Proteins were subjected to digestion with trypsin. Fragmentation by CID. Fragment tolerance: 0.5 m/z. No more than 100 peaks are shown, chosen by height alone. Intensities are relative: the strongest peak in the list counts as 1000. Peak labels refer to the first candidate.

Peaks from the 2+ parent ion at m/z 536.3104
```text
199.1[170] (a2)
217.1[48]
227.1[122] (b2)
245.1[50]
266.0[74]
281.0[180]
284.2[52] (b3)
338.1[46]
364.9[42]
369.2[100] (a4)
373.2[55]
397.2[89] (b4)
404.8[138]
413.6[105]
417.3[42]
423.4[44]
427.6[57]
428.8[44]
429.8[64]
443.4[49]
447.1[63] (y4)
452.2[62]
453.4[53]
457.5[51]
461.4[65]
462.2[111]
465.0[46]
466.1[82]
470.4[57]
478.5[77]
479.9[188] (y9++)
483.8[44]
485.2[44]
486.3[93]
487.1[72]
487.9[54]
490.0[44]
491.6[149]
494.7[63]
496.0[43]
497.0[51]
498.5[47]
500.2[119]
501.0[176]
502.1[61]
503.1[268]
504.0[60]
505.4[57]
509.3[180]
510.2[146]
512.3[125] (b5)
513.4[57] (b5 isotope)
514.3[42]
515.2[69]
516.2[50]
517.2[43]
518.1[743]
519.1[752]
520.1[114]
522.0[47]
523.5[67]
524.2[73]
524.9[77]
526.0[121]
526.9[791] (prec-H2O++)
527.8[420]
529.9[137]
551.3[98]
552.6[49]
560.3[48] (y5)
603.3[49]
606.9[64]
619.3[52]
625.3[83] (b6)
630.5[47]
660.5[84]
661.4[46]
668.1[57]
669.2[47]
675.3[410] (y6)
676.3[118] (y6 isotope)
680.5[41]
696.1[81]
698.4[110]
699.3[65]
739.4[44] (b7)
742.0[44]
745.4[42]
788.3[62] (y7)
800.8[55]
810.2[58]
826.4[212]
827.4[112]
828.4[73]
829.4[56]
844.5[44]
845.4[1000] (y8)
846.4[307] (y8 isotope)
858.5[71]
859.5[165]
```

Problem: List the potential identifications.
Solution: IIGIDLNASR
Chance of being right: 0.99
Runners-up: none